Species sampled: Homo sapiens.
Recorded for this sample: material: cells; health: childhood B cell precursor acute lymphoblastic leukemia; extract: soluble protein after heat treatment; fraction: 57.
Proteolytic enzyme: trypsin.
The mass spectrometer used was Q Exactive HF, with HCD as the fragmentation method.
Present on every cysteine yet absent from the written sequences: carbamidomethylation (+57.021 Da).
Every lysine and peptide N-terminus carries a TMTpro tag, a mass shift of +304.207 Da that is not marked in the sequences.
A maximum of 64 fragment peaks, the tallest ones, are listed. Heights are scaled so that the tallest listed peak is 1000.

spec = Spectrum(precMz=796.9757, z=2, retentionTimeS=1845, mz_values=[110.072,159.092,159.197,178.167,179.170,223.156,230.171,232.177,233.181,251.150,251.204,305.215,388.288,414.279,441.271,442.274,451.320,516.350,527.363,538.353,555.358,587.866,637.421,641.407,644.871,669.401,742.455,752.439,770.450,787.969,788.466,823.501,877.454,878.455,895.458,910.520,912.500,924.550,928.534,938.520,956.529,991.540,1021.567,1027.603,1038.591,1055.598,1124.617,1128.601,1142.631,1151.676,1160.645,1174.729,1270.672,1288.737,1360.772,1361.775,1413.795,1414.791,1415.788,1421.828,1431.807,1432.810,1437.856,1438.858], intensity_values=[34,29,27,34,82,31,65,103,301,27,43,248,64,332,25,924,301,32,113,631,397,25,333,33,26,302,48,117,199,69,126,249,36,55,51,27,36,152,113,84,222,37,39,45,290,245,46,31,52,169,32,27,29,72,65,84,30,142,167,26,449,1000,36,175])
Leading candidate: HINTWVSK
ID confidence: 99%
Modified residues: only the fixed ones | Elemental formula: C61[13C]14H119N15[15N]4O18 | Precursor error: +2.3 ppm | Intensity explained: 63% | Bond coverage: 7 of 7 | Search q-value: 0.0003 | Protein: Serpin B9 (SERPINB9, P50453) | Residues: 131-138 | Precursor neutral mass: 1591.937 Da
Peak labels:
110.072,immonium H
159.092,immonium W
305.215,tag ion
414.279,a1
442.274,b1
451.320,y1
527.363,a2
538.353,y2
555.358,b2
637.421,y3
641.407,a3
669.401,b3
742.455,a4
752.439,b4-18
770.450,b4
787.969,precursor-18(2+)
788.466,precursor-17(2+)
823.501,y4
924.550,y5
928.534,a5
938.520,b5-18
956.529,b5
1021.567,y6-17
1027.603,a6
1038.591,y6
1055.598,b6
1124.617,b7-18
1142.631,b7
1151.676,y7